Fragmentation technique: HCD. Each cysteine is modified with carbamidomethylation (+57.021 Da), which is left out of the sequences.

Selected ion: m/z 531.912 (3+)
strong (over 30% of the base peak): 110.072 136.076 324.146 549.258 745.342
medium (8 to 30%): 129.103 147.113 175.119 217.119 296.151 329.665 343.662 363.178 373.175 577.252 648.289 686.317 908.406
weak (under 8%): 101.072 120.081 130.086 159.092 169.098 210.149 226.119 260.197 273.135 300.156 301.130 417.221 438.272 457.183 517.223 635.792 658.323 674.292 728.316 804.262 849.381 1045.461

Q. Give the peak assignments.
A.
  175.119 y1 +R
  417.221 y4 +GGQ
  577.252 y5 +C
  648.289 y6 +A
  745.342 y7 +P
  373.175 y7^2
  908.406 y8 +Y
  1045.461 y9 +H
  635.792 y11^2 +PQ
  324.146 b2 +HW
  549.258 b4 +PQ
  686.317 b5 +H
  343.662 b5^2
  849.381 b6 +Y
  728.316 y7-NH3
  296.151 a2
  658.323 a5
  169.098 internal-PA
  226.119 internal-PQ
  273.135 internal-HY-CO
  301.130 internal-HY
  363.178 internal-PQH
  101.072 immonium Q
  110.072 immonium H
  136.076 immonium Y
  159.092 immonium W

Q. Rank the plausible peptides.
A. HWPQHYPACGGQR
Certainty: 0.99

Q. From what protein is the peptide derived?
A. Carbonic anhydrase 6 (CA6, P23280), residues 34 to 46.

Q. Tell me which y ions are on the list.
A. y1, y4, y5, y6, y7, y8, y9 and y11.

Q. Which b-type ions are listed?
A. b2, b4, b5 and b6.